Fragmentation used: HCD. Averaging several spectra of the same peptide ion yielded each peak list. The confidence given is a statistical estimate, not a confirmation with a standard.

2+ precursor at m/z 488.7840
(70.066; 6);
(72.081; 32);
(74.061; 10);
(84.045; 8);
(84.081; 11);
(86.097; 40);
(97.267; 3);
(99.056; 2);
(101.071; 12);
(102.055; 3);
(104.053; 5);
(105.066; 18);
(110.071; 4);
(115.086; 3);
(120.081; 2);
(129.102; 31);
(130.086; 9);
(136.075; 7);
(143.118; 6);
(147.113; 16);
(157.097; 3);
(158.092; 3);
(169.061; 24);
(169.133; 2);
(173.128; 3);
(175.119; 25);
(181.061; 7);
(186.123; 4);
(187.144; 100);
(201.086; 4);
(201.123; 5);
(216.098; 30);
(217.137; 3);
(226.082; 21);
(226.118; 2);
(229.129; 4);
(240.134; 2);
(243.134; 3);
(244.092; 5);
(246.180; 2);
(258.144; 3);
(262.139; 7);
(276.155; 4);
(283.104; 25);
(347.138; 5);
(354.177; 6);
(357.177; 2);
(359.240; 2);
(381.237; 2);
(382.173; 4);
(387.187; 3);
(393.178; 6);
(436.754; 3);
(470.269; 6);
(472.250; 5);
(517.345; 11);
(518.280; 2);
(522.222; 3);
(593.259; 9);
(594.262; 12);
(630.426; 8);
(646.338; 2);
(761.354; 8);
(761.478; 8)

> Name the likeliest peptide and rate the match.
SQMITLKR - 0.99

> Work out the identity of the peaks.
86.10 is imm L/I, 216.10 is b2, 175.12 is y1, 101.07 is imm Q, 84.08 is imm K-NH3, 517.35 is y4, 74.06 is imm T, 84.05 is imm Q-NH3, 630.43 is y5, 347.14 is b3, 104.05 is imm M, 158.09 is y1-NH3, 436.75 is y7-NH3++, 381.24 is y6++